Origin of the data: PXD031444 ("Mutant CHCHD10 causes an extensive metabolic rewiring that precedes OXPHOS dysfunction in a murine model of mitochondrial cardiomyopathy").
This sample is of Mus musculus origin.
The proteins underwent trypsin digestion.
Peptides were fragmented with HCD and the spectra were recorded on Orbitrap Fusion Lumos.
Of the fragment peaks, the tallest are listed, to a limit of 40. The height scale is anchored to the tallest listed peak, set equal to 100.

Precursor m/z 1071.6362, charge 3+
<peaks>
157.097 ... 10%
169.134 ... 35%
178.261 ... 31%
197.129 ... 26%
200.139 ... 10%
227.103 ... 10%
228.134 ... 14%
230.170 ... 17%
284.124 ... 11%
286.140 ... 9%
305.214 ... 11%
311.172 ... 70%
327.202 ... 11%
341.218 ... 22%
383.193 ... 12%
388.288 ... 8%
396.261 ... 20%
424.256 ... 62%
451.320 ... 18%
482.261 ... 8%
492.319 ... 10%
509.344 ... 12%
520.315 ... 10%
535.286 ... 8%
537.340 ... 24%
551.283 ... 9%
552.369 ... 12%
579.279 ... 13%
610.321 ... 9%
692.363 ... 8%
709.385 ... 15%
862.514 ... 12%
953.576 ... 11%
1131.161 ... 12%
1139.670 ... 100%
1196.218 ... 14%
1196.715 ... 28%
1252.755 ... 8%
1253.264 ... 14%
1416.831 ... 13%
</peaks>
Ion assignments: y1 = 451.320, y2 = 552.369, y9 = 1416.831, y11^2 = 953.576, y14^2 = 1139.670, y15^2 = 1196.218, y16^2 = 1252.755, b2 = 157.097, b3 = 286.140, b4 = 383.193, b5 = 482.261, b7 = 709.385, y14-NH3^2 = 1131.161, b6-NH3 = 579.279, b7-NH3 = 692.363, internal-GEP = 284.124, internal-PVN = 311.172, internal-VNL = 327.202, internal-NLL = 341.218, internal-PVNL = 424.256, internal-PVNLL = 537.340, internal-PFQGK[+304.2071] = 862.514, whole tag = 305.214, y15^2+i = 1196.715, y16^2+i = 1253.264
Sequence: VGEPVNLLIPFQGK[+304.2071]PRPQVTWTK[+304.2071] 0.99
Elemental formula: C138[13C]14H244N34[15N]4O37
Theoretical neutral mass: 3211.8731 Da
Mass error: +4.3 ppm
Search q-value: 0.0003
From protein: Myosin-binding protein C, cardiac-type (Mybpc3, O70468)
Protein positions: 983-1005
Order taken from the database: V1-G2, N6-L7, P10-Q12, G13-K14, P15-W21